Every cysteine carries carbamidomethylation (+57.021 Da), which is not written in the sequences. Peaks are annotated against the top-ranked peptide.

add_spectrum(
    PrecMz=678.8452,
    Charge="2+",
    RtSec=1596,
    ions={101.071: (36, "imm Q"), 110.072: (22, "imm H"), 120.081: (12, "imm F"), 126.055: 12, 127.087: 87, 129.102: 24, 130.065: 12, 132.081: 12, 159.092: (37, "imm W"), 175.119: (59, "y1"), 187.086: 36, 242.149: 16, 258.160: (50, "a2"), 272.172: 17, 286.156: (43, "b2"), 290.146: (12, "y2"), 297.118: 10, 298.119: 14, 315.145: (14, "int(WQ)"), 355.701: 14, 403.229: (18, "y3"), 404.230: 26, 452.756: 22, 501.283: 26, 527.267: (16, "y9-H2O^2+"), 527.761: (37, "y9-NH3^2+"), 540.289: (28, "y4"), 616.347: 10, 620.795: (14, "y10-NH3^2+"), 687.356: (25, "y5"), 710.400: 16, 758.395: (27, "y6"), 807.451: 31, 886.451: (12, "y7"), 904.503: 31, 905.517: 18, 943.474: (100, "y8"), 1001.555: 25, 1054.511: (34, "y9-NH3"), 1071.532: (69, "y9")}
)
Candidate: VWQGQAFHLDR, near certain
Theoretical neutral mass: 1355.6735 Da
Share of listed intensity explained: 59%
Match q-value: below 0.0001
Neutral mass: 1355.676 Da

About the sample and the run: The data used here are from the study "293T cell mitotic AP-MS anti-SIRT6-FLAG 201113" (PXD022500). Organism(s): Homo sapiens. Sample details: strain: HEK293T; material: cells; treatment: paclitaxel (mitotic arrest); time: mitosis; medium: DMEM with 10% fetal bovine serum; extract: anti-FLAG immunoprecipitation, in-gel digest. Enzymatic digestion was performed using trypsin. Which instrument and fragmentation? Q Exactive HF and HCD.